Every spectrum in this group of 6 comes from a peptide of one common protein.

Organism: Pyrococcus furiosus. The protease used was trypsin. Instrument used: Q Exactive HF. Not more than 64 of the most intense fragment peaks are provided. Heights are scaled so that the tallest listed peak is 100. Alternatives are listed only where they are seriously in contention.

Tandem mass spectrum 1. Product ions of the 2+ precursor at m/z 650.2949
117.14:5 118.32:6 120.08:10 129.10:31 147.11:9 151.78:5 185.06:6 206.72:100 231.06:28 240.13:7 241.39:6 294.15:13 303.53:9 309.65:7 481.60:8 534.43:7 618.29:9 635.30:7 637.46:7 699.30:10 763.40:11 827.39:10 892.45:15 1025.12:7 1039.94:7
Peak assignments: y1 = 147.11, y2 = 294.15, y5 = 699.30, y6 = 827.39, b2 = 231.06, y1-H2O = 129.10, y5-CH4SO = 635.30, y6-CH4SO = 763.40, precursor-CH4SO²⁺ = 618.29, immonium F = 120.08
Hits:
* DDIEKEEFM[+15.9949]K (confidence 0.99)

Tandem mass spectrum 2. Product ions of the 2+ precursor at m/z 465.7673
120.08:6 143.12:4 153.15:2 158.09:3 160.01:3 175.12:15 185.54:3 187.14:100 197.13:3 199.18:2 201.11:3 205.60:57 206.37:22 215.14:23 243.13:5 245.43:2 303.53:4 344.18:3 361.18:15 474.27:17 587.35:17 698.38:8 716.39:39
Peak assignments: y1 = 175.12, y3 = 361.18, y4 = 474.27, y5 = 587.35, y6 = 716.39, b2 = 215.14, b3 = 344.18, y1-NH3 = 158.09, y6-H2O = 698.38, b2-H2O = 197.13, a2 = 187.14, internal LE = 243.13
Hits:
* TLELLGER (confidence 0.99)

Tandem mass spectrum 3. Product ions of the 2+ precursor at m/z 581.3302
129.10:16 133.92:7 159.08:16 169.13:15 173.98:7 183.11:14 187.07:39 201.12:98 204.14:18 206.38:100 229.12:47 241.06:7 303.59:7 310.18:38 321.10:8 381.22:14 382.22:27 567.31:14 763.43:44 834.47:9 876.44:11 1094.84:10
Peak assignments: y2 = 310.18, y3 = 381.22, y5 = 567.31, y7 = 763.43, y7²⁺ = 382.22, y8 = 834.47, b2 = 229.12, y1-H2O = 129.10, a2 = 201.12
Hits:
* EVVAPVSVAYK (confidence 0.99)

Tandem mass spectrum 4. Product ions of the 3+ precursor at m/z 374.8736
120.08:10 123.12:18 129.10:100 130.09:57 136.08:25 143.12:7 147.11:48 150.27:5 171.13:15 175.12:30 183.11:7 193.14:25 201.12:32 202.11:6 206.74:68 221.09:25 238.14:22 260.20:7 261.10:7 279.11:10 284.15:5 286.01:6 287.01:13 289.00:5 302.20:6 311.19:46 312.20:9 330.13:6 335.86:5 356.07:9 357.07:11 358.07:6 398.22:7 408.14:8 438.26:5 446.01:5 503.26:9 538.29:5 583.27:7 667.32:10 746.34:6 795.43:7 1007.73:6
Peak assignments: y1 = 147.11, y2 = 260.20, y4 = 538.29, y5 = 667.32, y6 = 795.43, y6²⁺ = 398.22, y1-H2O = 129.10, y1-NH3 = 130.09, y8-H2O²⁺ = 503.26, a2 = 201.12, internal EDY = 408.14, immonium Y = 136.08
Hits:
* VEVKEDYIK (confidence 0.99)

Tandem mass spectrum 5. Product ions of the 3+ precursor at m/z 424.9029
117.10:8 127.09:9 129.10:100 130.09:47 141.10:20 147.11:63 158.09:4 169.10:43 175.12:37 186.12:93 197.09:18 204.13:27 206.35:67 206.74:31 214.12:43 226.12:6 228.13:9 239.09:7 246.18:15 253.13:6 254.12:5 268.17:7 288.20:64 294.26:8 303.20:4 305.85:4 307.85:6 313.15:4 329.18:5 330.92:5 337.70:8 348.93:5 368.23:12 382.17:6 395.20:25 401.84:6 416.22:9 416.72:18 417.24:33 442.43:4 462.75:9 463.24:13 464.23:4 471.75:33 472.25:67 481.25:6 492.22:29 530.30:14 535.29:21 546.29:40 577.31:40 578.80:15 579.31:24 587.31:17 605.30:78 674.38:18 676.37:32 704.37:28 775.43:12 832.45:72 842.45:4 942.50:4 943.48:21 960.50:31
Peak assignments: y1 = 175.12, y2 = 288.20, y3 = 417.24, y4 = 546.29, y5 = 674.38, y5²⁺ = 337.70, y6 = 775.43, y7 = 832.45, y7²⁺ = 416.72, y9²⁺ = 530.30, y10²⁺ = 587.31, b2 = 214.12, y1-NH3 = 158.09, y5-NH3²⁺ = 329.18, y8-H2O = 942.50, y8-NH3 = 943.48, y8-H2O²⁺ = 471.75, y8-NH3²⁺ = 472.25, y10-NH3²⁺ = 578.80, b2-NH3 = 197.09, a2 = 186.12, internal VQ = 228.13, internal GTKE = 416.22
Hits:
* VNVQGTKEEIR (confidence 0.99)

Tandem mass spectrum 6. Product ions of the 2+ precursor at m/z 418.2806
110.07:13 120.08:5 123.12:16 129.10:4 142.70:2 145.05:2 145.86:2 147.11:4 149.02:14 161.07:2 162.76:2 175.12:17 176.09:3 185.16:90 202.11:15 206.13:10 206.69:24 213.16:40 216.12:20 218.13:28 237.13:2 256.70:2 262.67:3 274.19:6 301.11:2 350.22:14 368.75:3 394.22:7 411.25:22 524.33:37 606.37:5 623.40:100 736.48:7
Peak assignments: y1 = 175.12, y2 = 274.19, y3 = 411.25, y4 = 524.33, y4²⁺ = 262.67, y5 = 623.40, y6 = 736.48, y6²⁺ = 368.75, b2 = 213.16, y3-NH3 = 394.22, y5-NH3 = 606.37, a2 = 185.16, internal HV = 237.13, internal VLH = 350.22, immonium H = 110.07
Hits:
* VIVLHVR (confidence 0.99)

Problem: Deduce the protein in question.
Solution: DUF2067 domain-containing protein (PF0051, Q8U4N0).

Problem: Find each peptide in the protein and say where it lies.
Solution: VIVLHVR (6-12), DDIEKEEFMK (13-22), VNVQGTKEEIR (44-54), TLELLGER (102-109), VEVKEDYIK (110-118), EVVAPVSVAYK (150-160).

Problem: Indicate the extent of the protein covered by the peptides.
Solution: Residues covered: 56; residues in the protein: 219; coverage: 26%.